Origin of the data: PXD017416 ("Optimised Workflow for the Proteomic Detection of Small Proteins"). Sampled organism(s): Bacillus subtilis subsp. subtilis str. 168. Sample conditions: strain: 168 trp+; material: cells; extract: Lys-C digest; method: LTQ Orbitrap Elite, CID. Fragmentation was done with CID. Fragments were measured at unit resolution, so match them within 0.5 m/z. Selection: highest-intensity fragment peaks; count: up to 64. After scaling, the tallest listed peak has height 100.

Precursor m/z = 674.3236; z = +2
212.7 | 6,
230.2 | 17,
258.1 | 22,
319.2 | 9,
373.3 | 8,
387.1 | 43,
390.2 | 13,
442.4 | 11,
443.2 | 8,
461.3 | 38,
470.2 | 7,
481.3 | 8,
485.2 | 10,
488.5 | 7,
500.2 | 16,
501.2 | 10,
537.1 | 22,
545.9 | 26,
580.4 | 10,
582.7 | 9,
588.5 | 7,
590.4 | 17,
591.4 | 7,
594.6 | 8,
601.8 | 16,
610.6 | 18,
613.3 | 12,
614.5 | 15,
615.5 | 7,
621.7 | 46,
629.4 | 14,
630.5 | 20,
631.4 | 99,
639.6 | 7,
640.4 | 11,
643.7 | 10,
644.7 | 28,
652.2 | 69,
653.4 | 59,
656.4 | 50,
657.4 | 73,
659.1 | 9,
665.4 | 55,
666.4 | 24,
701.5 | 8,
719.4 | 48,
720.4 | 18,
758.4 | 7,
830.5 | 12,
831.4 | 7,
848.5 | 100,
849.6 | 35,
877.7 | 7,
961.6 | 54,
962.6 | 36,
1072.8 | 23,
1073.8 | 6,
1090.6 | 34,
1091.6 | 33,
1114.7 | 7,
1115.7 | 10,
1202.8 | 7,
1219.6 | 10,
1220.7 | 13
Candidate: (cam)-AEEIEEEARSK, 90%
Mass error: +0.9 ppm
Matched intensity: 46%
Bond coverage: 9 of 10
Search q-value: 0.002
Explained peaks:
212.7 | 6 (?),
230.2 | 17 (a2),
258.1 | 22 (b2),
319.2 | 9 (?),
373.3 | 8 (y3-NH3),
387.1 | 43 (b3),
390.2 | 13 (y3),
442.4 | 11 (?),
443.2 | 8 (?),
461.3 | 38 (y4),
470.2 | 7 (?),
481.3 | 8 (y8^2),
485.2 | 10 (?),
488.5 | 7 (?),
500.2 | 16 (b4),
501.2 | 10 (?),
537.1 | 22 (?),
545.9 | 26 (y9^2),
580.4 | 10 (?),
582.7 | 9 (?),
588.5 | 7 (?),
590.4 | 17 (y5),
591.4 | 7 (y5 isotope),
594.6 | 8 (?),
601.8 | 16 (?),
610.6 | 18 (y10^2),
613.3 | 12 (?),
614.5 | 15 (?),
615.5 | 7 (?),
621.7 | 46 (?),
629.4 | 14 (b5),
630.5 | 20 (?),
631.4 | 99 (?),
639.6 | 7 (?),
640.4 | 11 (?),
643.7 | 10 (?),
644.7 | 28 (?),
652.2 | 69 (?),
653.4 | 59 (?),
656.4 | 50 (?),
657.4 | 73 (?),
659.1 | 9 (?),
665.4 | 55 (precursor-H2O^2),
666.4 | 24 (?),
701.5 | 8 (?),
719.4 | 48 (y6),
720.4 | 18 (y6 isotope),
758.4 | 7 (b6),
830.5 | 12 (y7-H2O),
831.4 | 7 (?),
848.5 | 100 (y7),
849.6 | 35 (y7 isotope),
877.7 | 7 (?),
961.6 | 54 (y8),
962.6 | 36 (y8 isotope),
1072.8 | 23 (?),
1073.8 | 6 (?),
1090.6 | 34 (y9),
1091.6 | 33 (?),
1114.7 | 7 (b9),
1115.7 | 10 (?),
1202.8 | 7 (?),
1219.6 | 10 (y10),
1220.7 | 13 (?)